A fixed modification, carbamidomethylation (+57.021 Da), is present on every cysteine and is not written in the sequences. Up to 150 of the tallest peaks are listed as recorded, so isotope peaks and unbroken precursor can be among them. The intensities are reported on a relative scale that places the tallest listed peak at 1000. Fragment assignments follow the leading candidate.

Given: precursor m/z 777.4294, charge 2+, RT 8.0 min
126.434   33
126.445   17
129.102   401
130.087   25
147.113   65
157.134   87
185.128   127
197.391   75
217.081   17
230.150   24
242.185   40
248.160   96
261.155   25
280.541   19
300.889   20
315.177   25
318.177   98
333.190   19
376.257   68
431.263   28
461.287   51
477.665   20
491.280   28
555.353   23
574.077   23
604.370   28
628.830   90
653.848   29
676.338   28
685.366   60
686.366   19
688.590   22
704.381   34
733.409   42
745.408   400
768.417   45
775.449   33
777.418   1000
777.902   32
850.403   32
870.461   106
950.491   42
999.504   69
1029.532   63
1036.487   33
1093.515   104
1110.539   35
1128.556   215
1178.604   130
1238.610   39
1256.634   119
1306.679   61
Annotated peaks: y1 at 147.113, y2 at 248.160, y3 at 376.257, y4 at 491.280, y5 at 604.370, y6 at 733.409, y7 at 870.461, y8 at 999.504, y9 at 1128.556, y10 at 1256.634, y10 2+ at 628.830, y11 2+ at 685.366, b2 at 185.128, b5 at 555.353, b8 at 950.491, b10 at 1178.604, b11 at 1306.679, b11 2+ at 653.848, b12 2+ at 704.381, y1-H2O at 129.102, y1-NH3 at 130.087, y2-H2O at 230.150, y9-H2O at 1110.539, a2 at 157.134, prec-H2O 2+ at 768.417, internal-IK at 242.185
Candidate peptides:
* ALIKEEHELDKTK	99%
Molecular formula: C68H116N18O23 | Precursor error: -1.2 ppm | Bond coverage: 11 of 12 | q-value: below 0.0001 | Species: Sordaria macrospora | Observed mass: 1552.844 Da
Likely interfering peptide: KGFKGSVANM[Oxidation]SLGGGK (2+), giving y3 at 261.155, y4 at 318.177, b3 at 333.190, y5 at 431.263, b4 at 461.287, b8 at 775.449, y9 at 850.403

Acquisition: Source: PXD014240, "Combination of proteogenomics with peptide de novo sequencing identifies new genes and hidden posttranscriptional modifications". Sampled organism(s): Sordaria macrospora. Sample conditions: strain: R19027 (wild type); genotype: wild type; genome: PRJNA391581; material: mycelium; time: 7 days; medium: BMM liquid medium; method: trypsin digestion, pH 8. Proteins were subjected to digestion with trypsin.